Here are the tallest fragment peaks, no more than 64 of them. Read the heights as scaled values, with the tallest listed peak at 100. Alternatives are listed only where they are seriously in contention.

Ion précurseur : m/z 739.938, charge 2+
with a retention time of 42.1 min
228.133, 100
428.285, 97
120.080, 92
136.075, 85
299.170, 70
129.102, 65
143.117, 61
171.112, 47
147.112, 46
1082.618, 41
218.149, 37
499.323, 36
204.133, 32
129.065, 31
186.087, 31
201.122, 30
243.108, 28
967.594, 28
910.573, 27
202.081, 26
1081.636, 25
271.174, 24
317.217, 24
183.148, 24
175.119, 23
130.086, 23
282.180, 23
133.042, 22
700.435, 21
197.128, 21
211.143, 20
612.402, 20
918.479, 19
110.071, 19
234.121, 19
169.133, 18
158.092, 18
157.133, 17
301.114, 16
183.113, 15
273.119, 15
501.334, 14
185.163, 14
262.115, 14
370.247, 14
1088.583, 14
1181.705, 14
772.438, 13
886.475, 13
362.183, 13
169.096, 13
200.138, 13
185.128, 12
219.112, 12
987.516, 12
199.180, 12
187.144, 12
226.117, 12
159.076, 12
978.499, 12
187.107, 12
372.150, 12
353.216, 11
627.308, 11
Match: AVGAVNGPIAQAILGK
Chance of being right: 99%
Mods: none; Calculated monoisotopic mass: 1477.8617 Da; Bond coverage: 11 of 15; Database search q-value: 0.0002; Residues whose order the peaks leave open: A1-V2, P8-I9, A10-Q11, A12-I13
Peak identities:
228.133, 100 <b3>
428.285, 97 <unknown>
120.080, 92 <unknown>
136.075, 85 <unknown>
299.170, 70 <b4>
129.102, 65 <y1-H2O>
143.117, 61 <a2>
171.112, 47 <b2>
147.112, 46 <y1>
1082.618, 41 <unknown>
218.149, 37 <unknown>
499.323, 36 <unknown>
204.133, 32 <y2>
129.065, 31 <unknown>
186.087, 31 <unknown>
201.122, 30 <unknown>
243.108, 28 <unknown>
967.594, 28 <y10>
910.573, 27 <y9>
202.081, 26 <unknown>
1081.636, 25 <y11>
271.174, 24 <a4>
317.217, 24 <y3>
183.148, 24 <unknown>
175.119, 23 <unknown>
130.086, 23 <y1-NH3>
282.180, 23 <int PIA>
133.042, 22 <unknown>
700.435, 21 <y7>
197.128, 21 <unknown>
211.143, 20 <unknown>
612.402, 20 <unknown>
918.479, 19 <unknown>
110.071, 19 <unknown>
234.121, 19 <unknown>
169.133, 18 <unknown>
158.092, 18 <unknown>
157.133, 17 <unknown>
301.114, 16 <unknown>
183.113, 15 <unknown>
273.119, 15 <unknown>
501.334, 14 <y5>
185.163, 14 <unknown>
262.115, 14 <unknown>
370.247, 14 <unknown>
1088.583, 14 <unknown>
1181.705, 14 <unknown>
772.438, 13 <unknown>
886.475, 13 <unknown>
362.183, 13 <unknown>
169.096, 13 <unknown>
200.138, 13 <a3>
185.128, 12 <unknown>
219.112, 12 <unknown>
987.516, 12 <unknown>
199.180, 12 <unknown>
187.144, 12 <unknown>
226.117, 12 <unknown>
159.076, 12 <unknown>
978.499, 12 <unknown>
187.107, 12 <y2-NH3>
372.150, 12 <unknown>
353.216, 11 <unknown>
627.308, 11 <unknown>

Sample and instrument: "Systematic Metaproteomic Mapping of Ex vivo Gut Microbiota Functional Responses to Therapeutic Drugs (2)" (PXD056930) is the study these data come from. Sample conditions: organism: human gut metagenome; material: feces (ex vivo cultured gut microbiota). Protein digestion was performed with trypsin. Fragment spectra were generated by HCD and measured on Orbitrap Exploris 480.